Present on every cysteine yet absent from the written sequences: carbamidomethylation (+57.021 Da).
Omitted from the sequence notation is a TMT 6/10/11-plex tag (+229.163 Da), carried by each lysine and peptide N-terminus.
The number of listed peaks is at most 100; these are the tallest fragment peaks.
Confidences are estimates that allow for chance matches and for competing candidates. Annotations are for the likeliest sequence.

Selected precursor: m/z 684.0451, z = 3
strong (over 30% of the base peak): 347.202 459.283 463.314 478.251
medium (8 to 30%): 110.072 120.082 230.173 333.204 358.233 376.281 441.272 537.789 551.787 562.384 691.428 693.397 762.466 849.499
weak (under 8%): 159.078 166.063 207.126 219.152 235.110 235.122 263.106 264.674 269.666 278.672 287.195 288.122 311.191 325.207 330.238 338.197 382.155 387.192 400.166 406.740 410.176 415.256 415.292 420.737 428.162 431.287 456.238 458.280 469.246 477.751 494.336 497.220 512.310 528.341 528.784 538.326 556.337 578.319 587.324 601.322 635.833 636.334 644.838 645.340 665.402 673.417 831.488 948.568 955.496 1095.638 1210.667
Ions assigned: 376.281 (y1 +K); 463.314 (y2 +S); 562.384 (y3 +V); 691.428 (y4 +E); 762.466 (y5 +A); 849.499 (y6 +S); 948.568 (y7 +V); 1095.638 (y8 +F); 1210.667 (y9 +D); 287.195 (b1 +G); 358.233 (b2 +A); 459.283 (b3 +T); 556.337 (b4 +P); 693.397 (b5 +H); 347.202 (b5^2); 420.737 (b6^2 +F); 955.496 (b7 +D); 478.251 (b7^2); 551.787 (b8^2 +F); 601.322 (b9^2 +V); 644.838 (b10^2 +S); 673.417 (y4-H2O); 831.488 (y6-H2O); 441.272 (b3-H2O); 538.326 (b4-H2O); 338.197 (b5-H2O^2); 469.246 (b7-H2O^2); 635.833 (b10-H2O^2); 330.238 (a2); 431.287 (a3); 528.341 (a4); 665.402 (a5); 159.078 (internal SA); 207.126 (internal PH-CO); 235.110 (internal FD-CO); 235.122 (internal PH); 263.106 (internal FD); 288.122 (internal SAE); 387.192 (internal VSAE); 400.166 (internal HFD); 410.176 (internal FDF); 497.220 (internal PHFD); 110.072 (imm(H)); 120.082 (imm(F)); 230.173 (cleaved tag); 636.334 (b10-H2O^2 isotope); 645.340 (b10^2 isotope)
Suggested sequence: GATPHFDFVSAEVSK (prob. 0.99)
Modifications: only the fixed ones; Calculated monoisotopic mass: 2049.0937 Da; Intensity explained: 84%; Bond coverage: 14 of 14; Protein: 6,7-dimethyl-8-ribityllumazine synthase (ribH, B8FXB6); Location: 84-98; Taxon: Desulfitobacterium hafniense; Stretches of unproven order: none

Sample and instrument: Sample origin: Desulfitobacterium hafniense DCB-2. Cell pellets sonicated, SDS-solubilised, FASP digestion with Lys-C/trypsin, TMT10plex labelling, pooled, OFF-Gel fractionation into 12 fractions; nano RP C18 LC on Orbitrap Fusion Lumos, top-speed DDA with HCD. Recorded for this sample: strain: DCB-2; material: cells; extract: OFF-Gel peptide fraction; fraction: 05. The protease used was trypsin. Recorded with HCD fragmentation (instrument: Orbitrap Fusion Lumos).